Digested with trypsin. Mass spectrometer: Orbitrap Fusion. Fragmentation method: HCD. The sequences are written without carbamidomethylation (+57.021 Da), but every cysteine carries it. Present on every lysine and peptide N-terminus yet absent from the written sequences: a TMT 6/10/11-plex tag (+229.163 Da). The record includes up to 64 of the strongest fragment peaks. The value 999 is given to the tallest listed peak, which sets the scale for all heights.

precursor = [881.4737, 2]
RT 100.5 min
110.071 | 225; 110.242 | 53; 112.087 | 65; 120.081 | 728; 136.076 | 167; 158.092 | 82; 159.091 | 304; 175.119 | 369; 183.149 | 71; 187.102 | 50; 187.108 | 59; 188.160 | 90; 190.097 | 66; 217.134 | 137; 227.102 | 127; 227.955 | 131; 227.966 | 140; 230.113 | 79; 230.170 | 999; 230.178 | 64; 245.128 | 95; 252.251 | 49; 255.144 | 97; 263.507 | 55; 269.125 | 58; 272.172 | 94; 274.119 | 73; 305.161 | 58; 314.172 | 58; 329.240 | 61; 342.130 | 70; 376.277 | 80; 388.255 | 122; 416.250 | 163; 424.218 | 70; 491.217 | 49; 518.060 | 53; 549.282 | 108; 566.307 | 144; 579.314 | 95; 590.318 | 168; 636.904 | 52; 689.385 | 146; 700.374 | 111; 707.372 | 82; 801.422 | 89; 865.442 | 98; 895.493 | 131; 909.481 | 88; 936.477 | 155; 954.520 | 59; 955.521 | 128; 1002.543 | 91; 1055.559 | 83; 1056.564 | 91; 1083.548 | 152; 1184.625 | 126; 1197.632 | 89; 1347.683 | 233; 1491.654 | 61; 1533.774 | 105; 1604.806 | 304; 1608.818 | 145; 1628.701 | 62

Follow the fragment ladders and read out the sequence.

The precursor at m/z 881.4737 with charge 2+ has a neutral mass of 1760.933 Da.

y ions: C-terminus first, starting mass water plus a proton (19.018):
y1 175.119: +156.101 = R
y? 566.307: +391.188 = an unread stretch
y? 954.520: +388.213 = an unread stretch
y? 1055.559: +101.039 = T
Subtract the last y ion from the whole peptide (MH+): 706.38 = an unread stretch

b fragments, read from the N-terminus, starting with one proton (1.007):
b1 416.250: +415.243 = W with the terminal +229.16
b2 579.314: +163.064 = Y
b3 707.372: +128.058 = Q
b5 865.442: +158.070 = a gap that may be A + S, or G + T (this step gives no order)
b6 936.477: +71.035 = A
b7 1083.548: +147.071 = F

Between the cleavages of b 865.442 and y 954.520, by the precursor mass: 57.01 = G
Between the cleavages of b 1083.548 and y 566.307, by the precursor mass: 113.09 = L/I

Sequence with mass gaps: WYQTGAFL[391.188 Da]R. L stands for leucine or isoleucine, which have the same mass.

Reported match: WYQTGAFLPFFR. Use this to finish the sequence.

Gap 391.188 -> PFF (391.190)
Calculated mass 1760.924 Da; observed 1760.933 Da.

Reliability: very strong
Peaks accounted for: 112.09 -> Imm-R-NH3; 120.08 -> Imm-F; 136.08 -> Imm-Y; 158.09 -> y1-NH3; 159.09 -> Imm-W; 175.12 -> y1; 230.11 -> int. TGA; 230.17 -> tag ion; 305.16 -> y2-NH3; 388.26 -> a1; 416.25 -> b1; 549.28 -> y4-NH3; 566.31 -> y4; 579.31 -> b2; 707.37 -> b3; 865.44 -> b5; 936.48 -> b6; 954.52 -> y8; 1055.56 -> y9; 1056.56 -> y9 isotope; 1083.55 -> b7